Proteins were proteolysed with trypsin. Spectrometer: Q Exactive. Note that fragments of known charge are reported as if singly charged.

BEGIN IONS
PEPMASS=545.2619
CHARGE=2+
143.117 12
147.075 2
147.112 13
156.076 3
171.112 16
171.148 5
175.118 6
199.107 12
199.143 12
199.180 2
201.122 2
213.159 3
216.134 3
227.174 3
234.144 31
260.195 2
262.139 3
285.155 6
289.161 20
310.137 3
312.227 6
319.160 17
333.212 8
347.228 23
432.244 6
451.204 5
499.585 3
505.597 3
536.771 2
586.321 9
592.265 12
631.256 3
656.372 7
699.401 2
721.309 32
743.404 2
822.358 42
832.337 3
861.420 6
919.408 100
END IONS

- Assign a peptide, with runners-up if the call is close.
  AVPTESTDNR, high

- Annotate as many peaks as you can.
  y8 = 919.41 | y7 = 822.36 | y6 = 721.31 | y2 = 289.16 | b2 = 171.11 | y5 = 592.27 | a2 = 143.12 | internal PT = 199.11 | y1 = 175.12 | y8-H2O 2+ = 451.20 | internal PTESTD = 631.26